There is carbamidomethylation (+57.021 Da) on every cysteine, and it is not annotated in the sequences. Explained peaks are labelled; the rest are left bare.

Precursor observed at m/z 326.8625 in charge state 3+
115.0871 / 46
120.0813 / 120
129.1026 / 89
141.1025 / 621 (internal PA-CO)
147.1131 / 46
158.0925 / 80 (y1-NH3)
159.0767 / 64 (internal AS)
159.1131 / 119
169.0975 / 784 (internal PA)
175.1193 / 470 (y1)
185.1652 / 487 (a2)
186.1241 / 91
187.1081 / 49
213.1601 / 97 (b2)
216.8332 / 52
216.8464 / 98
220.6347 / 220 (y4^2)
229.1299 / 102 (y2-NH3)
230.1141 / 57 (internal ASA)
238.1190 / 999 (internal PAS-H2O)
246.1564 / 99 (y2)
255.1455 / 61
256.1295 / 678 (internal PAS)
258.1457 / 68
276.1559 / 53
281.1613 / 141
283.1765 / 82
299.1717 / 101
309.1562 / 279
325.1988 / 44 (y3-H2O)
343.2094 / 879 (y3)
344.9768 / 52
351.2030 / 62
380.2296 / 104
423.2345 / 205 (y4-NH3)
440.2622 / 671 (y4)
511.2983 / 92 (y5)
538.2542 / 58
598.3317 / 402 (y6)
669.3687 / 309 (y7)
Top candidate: LVPASAPPAR (prob. 99%)
Modified residues: none
Chemical formula: C44H75N13O12
Monoisotopic mass: 977.5658 Da
Mass error: -0.1 ppm
Intensity explained: 81%
Bonds covered: 8 of 9
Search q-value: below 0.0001
Observed mass: 977.566 Da

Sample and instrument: Conditions of this sample: material: SDS-PAGE gel band of immunoprecipitate; treatment: immunoprecipitation with monoclonal antibody; extract: antibody pull-down, in-gel digest. Peptides were generated by digestion with trypsin. Fragmentation by HCD.